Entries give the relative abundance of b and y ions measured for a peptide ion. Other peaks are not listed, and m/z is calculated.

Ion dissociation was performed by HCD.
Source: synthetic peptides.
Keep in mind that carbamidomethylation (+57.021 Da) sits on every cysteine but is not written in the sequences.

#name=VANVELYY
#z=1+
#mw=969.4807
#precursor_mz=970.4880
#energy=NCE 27
#m/z (Th),abundance (%),ion
285.16,100,b3
513.27,76,b5
626.35,61,b6
384.22,45,b4
345.14,23,y2
789.41,21,b7
171.11,8,b2
587.27,5,y4
458.23,3,y3
182.08,2,y1
$$$$

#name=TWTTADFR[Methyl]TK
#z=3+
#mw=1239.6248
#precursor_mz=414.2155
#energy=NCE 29
#m/z (Th),abundance (%),ion
751.41,100,y6
565.35,73,y4
477.26,58,y8^2
680.37,58,y5
426.73,42,y7^2
283.18,40,y4^2
288.13,34,b2
852.46,30,y7
376.21,27,y6^2
418.28,8,y3
953.51,8,y8
340.69,7,y5^2
147.11,5,y1
248.16,5,y2
570.30,4,y9^2
$$$$

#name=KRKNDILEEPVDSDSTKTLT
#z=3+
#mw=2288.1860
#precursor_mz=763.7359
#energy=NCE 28
#m/z (Th),abundance (%),ion
563.81,100,b9^2
1126.62,35,b9
499.29,31,b8^2
582.29,31,y11^2
661.88,24,b11^2
967.46,20,y9
1163.58,20,y11
434.77,19,b7^2
612.34,19,b10^2
719.39,14,b12^2
378.23,12,b6^2
978.51,12,b17^2
997.58,12,b8
914.46,11,b16^2
868.54,10,b7
462.29,8,y4
642.37,8,b5
120.07,7,y1
233.15,6,y2
820.42,6,b14^2
1029.03,6,b18^2
762.90,5,b13^2
852.43,5,y8
1066.53,5,y10
321.69,4,b5^2
563.34,4,y5
650.37,4,y6
755.45,4,b6
765.40,4,y7
863.93,4,b15^2
646.81,2,y12^2
$$$$

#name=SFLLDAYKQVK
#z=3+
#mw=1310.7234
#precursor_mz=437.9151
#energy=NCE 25
#m/z (Th),abundance (%),ion
539.32,100,y9^2
482.78,32,y8^2
851.46,16,y7
235.11,14,b2
426.23,11,y7^2
612.85,9,y10^2
368.72,4,y6^2
736.44,4,y6
147.11,3,y1
502.33,3,y4
665.40,3,y5
374.24,2,y3
964.55,2,y8
348.19,1,b3
$$$$

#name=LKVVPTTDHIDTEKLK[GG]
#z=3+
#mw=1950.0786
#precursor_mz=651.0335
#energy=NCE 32
#m/z (Th),abundance (%),ion
756.39,100,y12^2
805.92,27,y13^2
242.19,21,b2
261.16,20,y1
847.45,18,y6
855.46,17,y14^2
341.25,14,b3
374.24,13,y2
960.54,8,y7
732.43,7,y5
502.33,6,y3
707.86,6,y11^2
1097.59,6,y8
1511.77,6,y12
440.32,5,b4
549.30,4,y8^2
657.34,4,y10^2
1313.67,3,y10
496.28,2,b9^2
631.38,2,y4
725.38,2,b13^2
854.50,2,b8
919.50,2,y15^2
1212.62,2,y9
1414.72,2,y11
606.81,1,y9^2
991.56,1,b9
$$$$

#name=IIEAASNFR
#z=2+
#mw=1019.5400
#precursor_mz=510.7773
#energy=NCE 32
#m/z (Th),abundance (%),ion
794.38,100,y7
665.34,32,y6
227.18,23,b2
594.30,16,y5
523.26,11,y4
907.46,11,y8
175.12,7,y1
356.22,5,b3
436.23,4,y3
322.19,3,y2
$$$$

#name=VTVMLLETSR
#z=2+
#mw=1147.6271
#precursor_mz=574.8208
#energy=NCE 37
#m/z (Th),abundance (%),ion
849.45,100,y7
718.41,79,y6
605.33,74,y5
948.52,62,y8
201.12,41,b2
492.24,32,y4
363.20,22,y3
1049.57,20,y9
175.12,17,y1
262.15,6,y2
300.19,6,b3
431.23,3,b4
$$$$

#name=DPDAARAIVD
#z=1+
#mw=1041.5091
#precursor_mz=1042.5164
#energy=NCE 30
#m/z (Th),abundance (%),ion
927.49,100,y9
715.41,25,y7
909.48,9,b9
830.44,4,y8
470.19,2,b5
626.29,2,b6
810.41,2,b8
328.11,1,b3
$$$$

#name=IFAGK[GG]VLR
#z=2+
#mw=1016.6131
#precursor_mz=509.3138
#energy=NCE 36
#m/z (Th),abundance (%),ion
757.47,100,y6
904.54,36,y7
686.43,32,y5
261.16,14,b2
175.12,11,y1
629.41,8,y4
387.27,6,y3
288.20,5,y2
315.21,2,y4^2
343.72,2,y5^2
379.24,2,y6^2
452.77,2,y7^2
730.42,1,b6
$$$$

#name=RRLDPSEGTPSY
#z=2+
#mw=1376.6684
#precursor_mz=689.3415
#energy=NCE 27
#m/z (Th),abundance (%),ion
541.32,100,b4
837.36,69,y8
366.17,35,y3
427.73,16,b7^2
506.76,10,b9^2
598.80,9,b11^2
313.21,5,b2
269.11,3,y2
467.21,3,y4
854.45,3,b7
426.29,2,b3
456.24,2,b8^2
182.08,1,y1
555.29,1,b10^2
653.28,1,y6
1012.52,1,b9
$$$$

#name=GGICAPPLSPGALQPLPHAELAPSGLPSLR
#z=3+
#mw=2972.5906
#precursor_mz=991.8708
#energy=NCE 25
#m/z (Th),abundance (%),ion
1258.21,100,y25^2
1061.09,35,y21^2
459.20,30,b5
1209.68,16,y24^2
853.42,13,b9
1104.61,13,y22^2
1210.68,12,y12
826.48,7,y8
1293.72,7,y26^2
388.16,6,b4
556.25,6,b6
722.90,6,y14^2
766.39,6,b8
827.97,4,y16^2
228.13,3,b3
897.52,3,y9
1444.79,3,y14
1654.93,3,y16
472.29,1,y4
1010.60,1,y10
$$$$

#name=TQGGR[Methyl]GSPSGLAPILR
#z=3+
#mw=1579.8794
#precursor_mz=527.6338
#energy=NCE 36
#m/z (Th),abundance (%),ion
676.39,100,y14^2
498.34,75,y4
569.38,31,y5
899.43,25,b10
249.67,24,y4^2
739.48,18,y7
175.12,15,y1
826.51,12,y8
230.11,11,b2
401.29,10,y3
658.33,8,b7
740.42,8,y15^2
923.57,8,y9
288.20,7,y2
682.46,6,y6
1012.52,4,b11
647.88,3,y13^2
1067.62,3,y11
450.22,2,b10^2
842.41,2,b9
1083.55,2,b12
$$$$

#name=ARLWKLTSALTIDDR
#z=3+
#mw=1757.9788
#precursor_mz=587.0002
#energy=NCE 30
#m/z (Th),abundance (%),ion
290.15,100,y2
619.30,98,y5
732.39,46,y6
384.75,38,b6^2
527.31,38,b4
175.12,36,y1
518.26,35,y4
890.46,33,y8
655.40,32,b5
435.27,26,b7^2
803.43,24,y7
405.17,20,y3
514.31,20,b9^2
991.51,20,y9
735.43,19,b13^2
570.85,15,b10^2
768.49,13,b6
478.79,9,b8^2
228.15,8,b2
341.23,7,b3
328.21,5,b5^2
621.37,5,b11^2
1027.60,4,b9
310.16,3,y5^2
366.70,3,y6^2
792.94,3,b14^2
869.54,3,b7
1104.59,3,y10
616.85,2,y11^2
1140.69,2,b10
677.91,1,b12^2
$$$$

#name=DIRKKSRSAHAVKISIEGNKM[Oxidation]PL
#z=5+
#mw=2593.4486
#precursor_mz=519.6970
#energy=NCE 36
#m/z (Th),abundance (%),ion
229.15,100,y2
675.39,42,b12^2
740.43,41,b20^3
530.99,27,b14^3
560.00,26,b15^3
393.90,25,b10^3
590.34,22,b10^2
739.44,21,b13^2
597.70,18,b16^3
625.86,18,b11^2
132.10,15,y1
493.30,15,b13^3
417.57,14,b11^3
697.73,12,b19^3
504.29,11,y4
376.19,10,y3
450.60,9,b12^3
659.72,8,b18^3
640.71,5,b17^3
795.98,5,b14^2
321.21,3,b5^2
839.50,3,b15^2
338.18,2,y6^2
442.77,2,b7^2
486.29,2,b8^2
521.81,2,b9^2
896.04,2,b16^2
960.56,2,b17^2
989.07,2,b18^2
$$$$